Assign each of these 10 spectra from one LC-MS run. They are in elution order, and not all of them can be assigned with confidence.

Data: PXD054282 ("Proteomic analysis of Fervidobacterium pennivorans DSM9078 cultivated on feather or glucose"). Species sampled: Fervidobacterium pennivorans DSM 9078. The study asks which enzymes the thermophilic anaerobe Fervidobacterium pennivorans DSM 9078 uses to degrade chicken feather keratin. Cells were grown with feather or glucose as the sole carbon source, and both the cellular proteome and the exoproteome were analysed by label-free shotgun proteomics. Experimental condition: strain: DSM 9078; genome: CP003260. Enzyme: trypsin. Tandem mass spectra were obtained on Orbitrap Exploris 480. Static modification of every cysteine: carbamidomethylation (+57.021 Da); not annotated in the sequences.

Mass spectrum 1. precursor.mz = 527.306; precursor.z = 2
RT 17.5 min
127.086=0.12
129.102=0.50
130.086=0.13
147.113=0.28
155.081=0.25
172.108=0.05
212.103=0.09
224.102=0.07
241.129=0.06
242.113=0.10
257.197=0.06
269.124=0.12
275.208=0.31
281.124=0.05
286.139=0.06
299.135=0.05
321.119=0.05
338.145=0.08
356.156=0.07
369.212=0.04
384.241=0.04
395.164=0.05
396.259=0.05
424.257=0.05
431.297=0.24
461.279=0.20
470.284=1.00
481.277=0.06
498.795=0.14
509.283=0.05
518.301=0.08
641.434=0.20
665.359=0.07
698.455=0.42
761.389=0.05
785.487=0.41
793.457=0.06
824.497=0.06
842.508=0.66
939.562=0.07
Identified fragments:
470.284 y10++
842.508 y9
129.102 y1-H2O
698.455 y7
785.487 y8
275.208 y2
147.113 y1
155.081 internal GP
431.297 y4
461.279 y10-H2O++
641.434 y6
498.795 y11++
130.086 y1-NH3
127.086 internal GP-CO
269.124 b4
242.113 internal PGS
212.103 b3
518.301 p-H2O++
338.145 b5-H2O
939.562 y10
224.102 internal PGS-H2O
356.156 b5
824.497 y9-H2O
241.129 a4
257.197 y2-H2O
299.135 internal GPGS
761.389 b10-H2O
395.164 b6-H2O
384.241 y8-H2O++
ID: GGPGSGPIGVKK
Posterior probability: 99%
Modifications: none; Calculated mass: 1052.5978 Da; Bonds covered: 9 of 11; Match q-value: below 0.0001

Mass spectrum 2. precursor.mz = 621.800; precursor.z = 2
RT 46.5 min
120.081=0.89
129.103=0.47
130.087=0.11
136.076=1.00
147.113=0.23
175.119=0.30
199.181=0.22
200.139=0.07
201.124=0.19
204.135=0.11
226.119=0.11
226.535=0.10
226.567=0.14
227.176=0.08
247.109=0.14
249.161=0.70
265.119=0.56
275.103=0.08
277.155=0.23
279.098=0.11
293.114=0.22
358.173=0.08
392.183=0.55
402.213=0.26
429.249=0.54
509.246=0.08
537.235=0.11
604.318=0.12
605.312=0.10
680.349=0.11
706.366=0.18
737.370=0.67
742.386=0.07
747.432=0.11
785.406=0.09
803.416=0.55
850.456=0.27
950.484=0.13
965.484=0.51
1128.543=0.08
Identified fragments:
136.076 imm. Y
120.081 imm. F
265.119 a2
803.416 y7
129.103 y1-H2O
402.213 y7++
147.113 y1
293.114 b2
201.124 internal TV
706.366 y6
950.484 y8
130.087 y1-NH3
537.235 b4
605.312 y5
785.406 y7-H2O
275.103 b2-H2O
ID: EYFPTETVEK
Posterior probability: 99%
Modifications: none; Calculated mass: 1241.5816 Da; Bonds covered: 5 of 9; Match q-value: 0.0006

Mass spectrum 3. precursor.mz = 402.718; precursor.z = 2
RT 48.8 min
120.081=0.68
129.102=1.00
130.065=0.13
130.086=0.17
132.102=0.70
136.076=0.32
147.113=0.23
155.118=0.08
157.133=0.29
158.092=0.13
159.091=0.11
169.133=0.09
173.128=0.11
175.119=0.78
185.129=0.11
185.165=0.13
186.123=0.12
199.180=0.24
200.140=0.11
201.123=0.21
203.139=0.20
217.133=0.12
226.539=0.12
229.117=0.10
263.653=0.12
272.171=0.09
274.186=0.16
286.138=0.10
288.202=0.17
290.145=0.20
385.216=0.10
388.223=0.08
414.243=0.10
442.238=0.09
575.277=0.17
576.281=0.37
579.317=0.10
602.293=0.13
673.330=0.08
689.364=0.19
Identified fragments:
132.102 y1
203.139 y2
602.293 b6
186.123 b2
185.129 y2-H2O
673.330 b7
ID: GKLDGMAL
Posterior probability: 95%
Modifications: none; Calculated mass: 803.4211 Da; Bonds covered: 3 of 7; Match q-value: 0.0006

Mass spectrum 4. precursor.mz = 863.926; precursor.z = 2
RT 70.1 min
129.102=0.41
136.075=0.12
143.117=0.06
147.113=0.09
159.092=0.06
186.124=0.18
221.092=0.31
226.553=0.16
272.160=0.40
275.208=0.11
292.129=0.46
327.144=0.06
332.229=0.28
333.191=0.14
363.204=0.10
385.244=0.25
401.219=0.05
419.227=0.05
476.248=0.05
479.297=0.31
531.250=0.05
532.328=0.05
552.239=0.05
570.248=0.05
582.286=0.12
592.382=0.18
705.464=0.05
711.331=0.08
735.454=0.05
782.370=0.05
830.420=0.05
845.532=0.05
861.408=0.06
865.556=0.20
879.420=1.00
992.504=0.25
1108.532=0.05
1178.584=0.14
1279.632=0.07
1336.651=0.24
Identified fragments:
879.420 y9
292.129 b3
129.102 y1-H2O
221.092 b2
992.504 y10
1336.651 y13
1178.584 y11
136.075 imm. Y
582.286 y6
363.204 y3-H2O
147.113 y1
711.331 y7
1279.632 y12
861.408 y9-H2O
159.092 imm. W
782.370 y8
531.250 b6-H2O
830.420 b8-H2O
401.219 internal TWL
ID: YGAVGTWLPAQ(deam)GGSAYK
Posterior probability: 99%
Modifications: deamidation on Q11; Calculated mass: 1725.8362 Da; Bonds covered: 11 of 16; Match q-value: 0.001

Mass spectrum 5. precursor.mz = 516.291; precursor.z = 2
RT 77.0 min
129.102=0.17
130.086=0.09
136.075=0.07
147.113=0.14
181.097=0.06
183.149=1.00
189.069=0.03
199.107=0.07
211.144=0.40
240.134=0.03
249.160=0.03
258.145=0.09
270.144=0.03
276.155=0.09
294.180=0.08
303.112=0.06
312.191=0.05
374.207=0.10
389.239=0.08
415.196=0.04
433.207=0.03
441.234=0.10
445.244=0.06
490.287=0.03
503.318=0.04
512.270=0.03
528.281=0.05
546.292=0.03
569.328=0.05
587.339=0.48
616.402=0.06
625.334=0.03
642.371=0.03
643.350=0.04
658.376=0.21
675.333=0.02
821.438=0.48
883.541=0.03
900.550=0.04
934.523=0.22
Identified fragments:
183.149 a2
587.339 y5
821.438 y7
211.144 b2
934.523 y8
658.376 y6
129.102 y1-H2O
147.113 y1
441.234 internal PTIE
374.207 b3
276.155 y2
130.086 y1-NH3
258.145 y2-H2O
389.239 y3
294.180 internal PTI-H2O
199.107 internal PT
136.075 imm. Y
181.097 internal PT-H2O
445.244 b4
569.328 y5-H2O
312.191 internal PTI
643.350 b6
490.287 y4
625.334 b6-H2O
270.144 internal APT
433.207 internal YAPT
ID: PLYAPTIEK
Posterior probability: 99%
Modifications: none; Calculated mass: 1030.5699 Da; Bonds covered: 8 of 8; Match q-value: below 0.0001

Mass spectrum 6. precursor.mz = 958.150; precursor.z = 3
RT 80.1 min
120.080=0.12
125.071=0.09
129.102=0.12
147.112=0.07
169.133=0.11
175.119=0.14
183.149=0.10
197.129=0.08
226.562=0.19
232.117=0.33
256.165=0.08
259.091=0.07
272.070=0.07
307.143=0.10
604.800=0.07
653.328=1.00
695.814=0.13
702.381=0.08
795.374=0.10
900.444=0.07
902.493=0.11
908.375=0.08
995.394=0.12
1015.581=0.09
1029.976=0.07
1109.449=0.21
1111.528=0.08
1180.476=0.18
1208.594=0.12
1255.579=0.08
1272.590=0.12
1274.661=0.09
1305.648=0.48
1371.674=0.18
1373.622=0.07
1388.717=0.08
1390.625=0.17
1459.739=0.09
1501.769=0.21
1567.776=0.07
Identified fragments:
653.328 y12++
1305.648 y12
1501.769 y14
1371.674 b15
120.080 imm. F
129.102 y1-H2O
1208.594 y11
1272.590 b14
169.133 internal VP-CO
307.143 y2
197.129 internal VP
1255.579 b14-NH3
147.112 y1
1567.776 b17
604.800 y11++
ID: GGKGANLAEMTNAGVPVPPGFTISAEVCK
Posterior probability: 90%
Modifications: only the fixed ones; Calculated mass: 2871.4259 Da; Bonds covered: 6 of 28; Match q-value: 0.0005

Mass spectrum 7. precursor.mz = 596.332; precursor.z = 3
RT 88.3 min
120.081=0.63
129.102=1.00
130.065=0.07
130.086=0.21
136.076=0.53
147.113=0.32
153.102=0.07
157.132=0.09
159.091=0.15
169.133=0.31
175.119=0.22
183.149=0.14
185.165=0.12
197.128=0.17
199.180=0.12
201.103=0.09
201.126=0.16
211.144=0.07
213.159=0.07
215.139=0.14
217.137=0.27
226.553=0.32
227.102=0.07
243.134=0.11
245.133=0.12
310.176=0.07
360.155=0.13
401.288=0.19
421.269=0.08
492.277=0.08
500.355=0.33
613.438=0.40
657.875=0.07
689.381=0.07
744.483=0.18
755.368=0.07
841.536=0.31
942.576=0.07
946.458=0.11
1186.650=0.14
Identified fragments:
613.438 y5
500.355 y4
841.536 y7
217.137 a2
175.119 y1
401.288 y3
744.483 y6
1186.650 y10
360.155 b3
245.133 b2
946.458 b8
421.269 y7++
657.875 y11++
942.576 y8
ID: IMDIKDETPMLVILR
Posterior probability: 99%
Modifications: none; Calculated mass: 1785.9733 Da; Bonds covered: 11 of 14; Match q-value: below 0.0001

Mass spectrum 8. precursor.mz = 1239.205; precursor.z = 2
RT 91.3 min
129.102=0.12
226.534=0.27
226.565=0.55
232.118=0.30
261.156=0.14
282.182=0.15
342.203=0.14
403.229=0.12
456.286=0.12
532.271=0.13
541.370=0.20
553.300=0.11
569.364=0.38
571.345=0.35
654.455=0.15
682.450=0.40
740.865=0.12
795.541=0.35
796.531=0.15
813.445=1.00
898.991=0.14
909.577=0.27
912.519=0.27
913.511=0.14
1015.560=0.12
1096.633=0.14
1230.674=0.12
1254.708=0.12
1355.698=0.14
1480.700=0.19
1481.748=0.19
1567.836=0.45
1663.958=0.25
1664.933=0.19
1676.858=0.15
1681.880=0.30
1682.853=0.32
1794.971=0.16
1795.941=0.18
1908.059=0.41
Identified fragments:
813.445 y8
1567.836 y16
1908.059 y19
682.450 b6
569.364 b5
795.541 b7
1681.880 y17
912.519 y9
909.577 b8
1663.958 b16
541.370 a5
1794.971 y18
654.455 a6
282.182 internal PAI
1096.633 y11
342.203 internal DLI
261.156 y2
532.271 y5
456.286 b4
403.229 y4
129.102 y1-H2O
1254.708 y13
553.300 internal PAIEAA
ID: KVDLIIINPTDSAAIVPAIEAANK via the M+1 peak
Posterior probability: 99%
Modifications: none; Calculated mass: 2475.3948 Da; Bonds covered: 12 of 23; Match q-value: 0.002

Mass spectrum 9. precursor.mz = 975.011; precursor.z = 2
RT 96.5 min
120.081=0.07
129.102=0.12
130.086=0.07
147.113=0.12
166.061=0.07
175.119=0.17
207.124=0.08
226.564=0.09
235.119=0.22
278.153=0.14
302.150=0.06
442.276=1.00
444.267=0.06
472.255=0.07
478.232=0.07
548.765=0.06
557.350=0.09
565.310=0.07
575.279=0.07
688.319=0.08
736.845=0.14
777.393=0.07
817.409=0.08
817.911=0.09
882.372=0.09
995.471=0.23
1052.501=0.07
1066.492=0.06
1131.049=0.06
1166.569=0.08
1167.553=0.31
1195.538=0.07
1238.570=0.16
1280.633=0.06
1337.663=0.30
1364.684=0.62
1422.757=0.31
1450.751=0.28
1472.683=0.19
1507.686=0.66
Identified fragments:
1364.684 y11
175.119 y1
565.310 y4
120.081 imm. F
472.255 b5
777.393 y6
ID: GLGPFIPVEYVPDQYVR
Posterior probability: 80%
Close rivals: anything else 20%

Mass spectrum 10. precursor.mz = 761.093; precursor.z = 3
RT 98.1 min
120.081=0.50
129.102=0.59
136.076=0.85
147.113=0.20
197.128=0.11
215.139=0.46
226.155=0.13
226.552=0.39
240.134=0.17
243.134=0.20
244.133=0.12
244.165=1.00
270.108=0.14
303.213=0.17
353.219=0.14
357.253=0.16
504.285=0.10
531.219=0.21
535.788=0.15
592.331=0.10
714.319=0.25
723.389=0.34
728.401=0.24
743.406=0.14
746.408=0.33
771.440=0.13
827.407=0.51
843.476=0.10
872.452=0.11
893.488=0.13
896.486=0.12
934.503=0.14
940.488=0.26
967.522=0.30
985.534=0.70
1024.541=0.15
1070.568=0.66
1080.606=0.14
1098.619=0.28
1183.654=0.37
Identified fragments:
244.165 y2
985.534 b9
1070.568 y10
129.102 y1-H2O
120.081 imm. F
215.139 a2
1183.654 y11
746.408 b6
967.522 b9-H2O
1098.619 b10
728.401 b6-H2O
147.113 y1
243.134 b2
240.134 internal PAA
357.253 y3
535.788 y10++
353.219 internal IPAA
1080.606 b10-H2O
226.155 y2-H2O
896.486 b8-H2O
504.285 internal LFDK
592.331 y11++
ID: ELFDKIPAAILGT(-h2o)SNCVLLPK
Posterior probability: 15%
Close rivals: ELFDKIPAAILGT(-h2o)SNCVLIPK 15%; ELFDKIPAAILGTS(-h2o)NCVLLPK 10%; anything else 60%